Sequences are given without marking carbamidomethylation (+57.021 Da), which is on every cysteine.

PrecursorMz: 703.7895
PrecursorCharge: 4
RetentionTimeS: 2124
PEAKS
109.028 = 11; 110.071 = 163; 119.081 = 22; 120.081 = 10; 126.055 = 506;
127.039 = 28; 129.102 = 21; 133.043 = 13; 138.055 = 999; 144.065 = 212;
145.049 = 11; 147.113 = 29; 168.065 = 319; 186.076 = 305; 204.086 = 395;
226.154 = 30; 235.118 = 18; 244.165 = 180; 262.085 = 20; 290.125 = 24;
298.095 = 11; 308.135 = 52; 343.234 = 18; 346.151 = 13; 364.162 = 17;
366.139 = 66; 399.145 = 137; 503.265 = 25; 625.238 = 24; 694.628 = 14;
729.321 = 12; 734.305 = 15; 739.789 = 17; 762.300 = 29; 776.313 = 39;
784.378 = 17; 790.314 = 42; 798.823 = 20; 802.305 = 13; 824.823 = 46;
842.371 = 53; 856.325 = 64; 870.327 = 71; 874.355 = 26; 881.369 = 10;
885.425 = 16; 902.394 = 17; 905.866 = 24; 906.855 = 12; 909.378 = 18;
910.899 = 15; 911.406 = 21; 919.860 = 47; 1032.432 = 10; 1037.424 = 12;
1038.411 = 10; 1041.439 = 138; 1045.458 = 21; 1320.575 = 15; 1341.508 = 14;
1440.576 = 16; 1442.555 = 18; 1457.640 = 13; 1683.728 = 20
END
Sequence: TCHPEHFQCTSGHCVPK with O-linked sugar of composition HexNAc2Hex2 (+730.264 Da); the site is not settled
Certainty: 0.90
Next best: none close
Observed mass: 2811.129 Da
Explained peaks:
imm. H: 110.071
imm. F: 120.081
y1-H2O: 129.102
imm. C(cam): 133.043
HexNAc fragment: 138.055
HexNAc fragment: 144.065
y1: 147.113
HexNAc-2H2O: 168.065
HexNAc-H2O: 186.076
HexNAc: 204.086
y2-H2O: 226.154
int. HP: 235.118
y2: 244.165
b2: 262.085
int. CH: 298.095
y3: 343.234
int. HPE-H2O: 346.151
int. HPE: 364.162
HexHexNAc: 366.139
b3: 399.145
y4: 503.265
b5: 625.238
Y0+++: 694.628
y12++: 729.321
a6: 734.305
b6: 762.300
y7: 784.378
b13++: 790.314
y14++: 842.371
b14++: 870.327
y8: 885.425
y15-NH3++: 902.394
y15++: 910.899
y15++ 13C: 911.406
b15++: 919.860
b8: 1037.424
Y0++: 1041.439
y9: 1045.458
y11: 1320.575
b12: 1442.555
y12: 1457.640
y14: 1683.728

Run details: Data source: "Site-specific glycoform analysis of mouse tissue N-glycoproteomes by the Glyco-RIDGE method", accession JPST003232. Sampled organism(s): Mus musculus. Conditions of this sample: material: kidney. Proteins were proteolysed with trypsin. MS instrument: LTQ Orbitrap Velos.